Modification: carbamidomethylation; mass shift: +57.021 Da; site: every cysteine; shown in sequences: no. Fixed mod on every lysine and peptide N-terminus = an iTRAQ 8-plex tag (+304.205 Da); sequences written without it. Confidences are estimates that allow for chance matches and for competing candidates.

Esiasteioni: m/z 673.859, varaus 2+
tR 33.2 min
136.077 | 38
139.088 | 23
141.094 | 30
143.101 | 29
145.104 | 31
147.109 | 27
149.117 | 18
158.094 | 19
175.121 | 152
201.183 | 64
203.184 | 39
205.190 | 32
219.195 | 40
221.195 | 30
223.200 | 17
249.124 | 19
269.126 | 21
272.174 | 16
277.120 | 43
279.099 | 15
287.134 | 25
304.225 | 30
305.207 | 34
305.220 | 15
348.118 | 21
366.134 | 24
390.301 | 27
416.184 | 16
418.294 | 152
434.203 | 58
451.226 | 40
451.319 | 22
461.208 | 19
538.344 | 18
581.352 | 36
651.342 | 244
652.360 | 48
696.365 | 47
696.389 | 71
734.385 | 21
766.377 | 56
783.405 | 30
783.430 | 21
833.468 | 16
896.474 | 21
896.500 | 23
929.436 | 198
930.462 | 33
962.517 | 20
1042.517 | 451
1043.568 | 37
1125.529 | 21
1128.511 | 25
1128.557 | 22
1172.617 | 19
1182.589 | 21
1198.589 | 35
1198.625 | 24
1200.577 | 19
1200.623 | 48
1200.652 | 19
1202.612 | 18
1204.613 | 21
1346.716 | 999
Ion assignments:
- 175.121: y1
- 451.226: y3
- 651.342: y5
- 766.377: y6
- 929.436: y7
- 418.294: b1
- 581.352: b2
- 696.389: b3
- 783.430: b4
- 896.500: b5
- 1043.568: b6
- 1172.617: b7
- 158.094: y1-NH3
- 287.134: y2-NH3
- 434.203: y3-NH3
- 390.301: a1
- 1346.716: precursor
- 136.077: Imm-Y
Top candidate: LYDSIFER (confidence 90%) or IYDSIFER (confidence 10%)
Chemical formula: C55[13C]7H95N14[15N]O18; Calculated mass: 1345.7185 Da; Matched intensity: 57%; Cleavages seen: 7 of 7; Neutral mass: 1345.703 Da; Order taken from the database: none

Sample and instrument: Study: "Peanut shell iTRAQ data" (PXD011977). The sample was prepared from Arachis hypogaea. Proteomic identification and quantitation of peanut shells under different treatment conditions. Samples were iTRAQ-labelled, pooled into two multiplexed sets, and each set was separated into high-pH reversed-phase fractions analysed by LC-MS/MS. Sample conditions: run type: fraction series; material: shell; extract: high-pH reversed-phase peptide fraction; itraq channels: mixed treatment conditions. Digested with trypsin. Instrument | TripleTOF 5600.